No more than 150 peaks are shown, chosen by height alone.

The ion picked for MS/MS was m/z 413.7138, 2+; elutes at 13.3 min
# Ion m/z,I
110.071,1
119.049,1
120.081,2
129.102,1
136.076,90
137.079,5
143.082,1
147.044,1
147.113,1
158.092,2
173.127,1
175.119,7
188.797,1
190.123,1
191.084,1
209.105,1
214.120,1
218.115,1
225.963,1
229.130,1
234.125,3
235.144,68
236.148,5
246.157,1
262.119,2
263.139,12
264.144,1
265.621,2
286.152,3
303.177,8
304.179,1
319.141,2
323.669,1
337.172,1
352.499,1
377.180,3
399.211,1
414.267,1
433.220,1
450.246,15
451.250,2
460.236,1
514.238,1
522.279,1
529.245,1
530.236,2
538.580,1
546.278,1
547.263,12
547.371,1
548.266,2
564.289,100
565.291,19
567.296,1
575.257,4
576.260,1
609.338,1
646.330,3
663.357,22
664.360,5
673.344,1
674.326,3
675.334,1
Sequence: YVNFGAR 0.99
Mods: none | Calculated monoisotopic mass: 825.4133 Da | Precursor mass error: -0.4 ppm | Bond coverage: 6 of 6 | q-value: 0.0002
Peak identities: 120.081 Imm-F; 136.076 Imm-Y; 137.079 Imm-Y 13C; 158.092 y1-NH3; 175.119 y1; 214.120 internal VN; 229.130 y2-NH3; 234.125 internal NF-CO; 235.144 a2; 236.148 a2 13C; 246.157 y2; 262.119 internal NF; 263.139 b2; 264.144 b2 13C; 286.152 y3-NH3; 303.177 y3; 304.179 y3 13C; 319.141 internal NFG; 323.669 y6-NH3++; 377.180 b3; 433.220 y4-NH3; 450.246 y4; 451.250 y4 13C; 547.263 y5-NH3; 548.266 y5-NH3 13C; 564.289 y5; 565.291 y5 13C; 646.330 y6-NH3; 663.357 y6; 664.360 y6 13C

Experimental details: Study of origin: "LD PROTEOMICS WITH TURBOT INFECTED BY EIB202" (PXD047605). The sample was obtained from Scophthalmus maximus. Recorded for this sample: material: liver lipid droplets; time: 48 hours post-injection; treatment: PBS injection (control). Enzyme used for proteolysis: trypsin. Instrument: Q Exactive HF; fragmentation: HCD.